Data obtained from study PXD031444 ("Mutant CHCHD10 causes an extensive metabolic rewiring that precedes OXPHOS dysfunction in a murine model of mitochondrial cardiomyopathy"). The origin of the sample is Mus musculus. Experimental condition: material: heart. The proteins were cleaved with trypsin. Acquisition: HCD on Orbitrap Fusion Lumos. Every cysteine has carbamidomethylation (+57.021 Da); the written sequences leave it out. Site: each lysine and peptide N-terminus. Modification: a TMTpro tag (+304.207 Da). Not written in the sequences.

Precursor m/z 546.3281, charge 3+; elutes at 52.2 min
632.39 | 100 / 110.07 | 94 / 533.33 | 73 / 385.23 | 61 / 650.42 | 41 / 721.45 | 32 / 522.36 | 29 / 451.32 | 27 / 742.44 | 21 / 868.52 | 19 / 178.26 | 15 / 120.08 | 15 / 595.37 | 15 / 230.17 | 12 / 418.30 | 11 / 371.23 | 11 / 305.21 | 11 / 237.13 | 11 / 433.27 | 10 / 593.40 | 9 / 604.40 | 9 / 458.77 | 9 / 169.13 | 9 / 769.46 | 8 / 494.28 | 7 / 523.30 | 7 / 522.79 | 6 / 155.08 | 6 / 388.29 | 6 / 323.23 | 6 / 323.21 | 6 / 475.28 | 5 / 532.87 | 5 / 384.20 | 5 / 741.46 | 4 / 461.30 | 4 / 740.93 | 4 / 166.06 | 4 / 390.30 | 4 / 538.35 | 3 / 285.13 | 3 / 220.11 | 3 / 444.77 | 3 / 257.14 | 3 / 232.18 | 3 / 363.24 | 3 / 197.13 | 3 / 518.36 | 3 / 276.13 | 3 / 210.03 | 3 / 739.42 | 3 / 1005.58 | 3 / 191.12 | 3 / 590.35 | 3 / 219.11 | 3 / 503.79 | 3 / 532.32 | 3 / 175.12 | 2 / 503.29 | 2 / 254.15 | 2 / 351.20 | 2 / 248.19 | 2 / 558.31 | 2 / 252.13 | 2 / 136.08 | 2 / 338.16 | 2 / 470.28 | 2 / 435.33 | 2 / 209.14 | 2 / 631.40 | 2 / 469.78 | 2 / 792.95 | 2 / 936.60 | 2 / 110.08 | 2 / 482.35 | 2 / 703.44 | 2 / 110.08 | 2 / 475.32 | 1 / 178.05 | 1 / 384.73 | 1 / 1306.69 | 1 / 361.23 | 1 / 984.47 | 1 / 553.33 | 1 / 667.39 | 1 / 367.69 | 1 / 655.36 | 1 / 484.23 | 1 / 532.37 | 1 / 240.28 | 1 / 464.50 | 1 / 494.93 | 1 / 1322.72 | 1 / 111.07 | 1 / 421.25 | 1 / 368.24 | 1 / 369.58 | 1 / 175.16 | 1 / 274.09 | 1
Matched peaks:
- y1, 451.32
- y2, 522.36
- y3, 593.40
- y4, 650.42
- y5, 721.45
- y5²⁺, 361.23
- y6, 868.52
- y7, 1005.58
- y7²⁺, 503.29
- b1, 418.30
- b2, 533.33
- b3, 632.39
- b4, 769.46
- b4²⁺, 385.23
- b5²⁺, 458.77
- b6²⁺, 494.28
- b7²⁺, 522.79
- b8²⁺, 558.31
- a1, 390.30
- a3, 604.40
- a4, 741.46
- FA-CO internal, 191.12
- VH-CO internal, 209.14
- FA internal, 219.11
- VH internal, 237.13
- HF-CO internal, 257.14
- FAG internal, 276.13
- HF internal, 285.13
- VHF internal, 384.20
- H immonium, 110.07
- F immonium, 120.08
- cleaved tag, 305.21
- y7²⁺ iso1, 503.79
- b7²⁺ iso1, 523.30
Top candidate: LDVHFAGAAK
Certainty: 99%
Modified residues: only the fixed ones
Monoisotopic mass: 1635.9594 Da
Matched intensity: 73%
Cleavages seen: 9 of 9
From protein: Filamin-C (Flnc, Q8VHX6)
Position in protein: 903-912
Organism: Mus musculus
Measured neutral mass: 1635.962 Da
Order taken from the database: none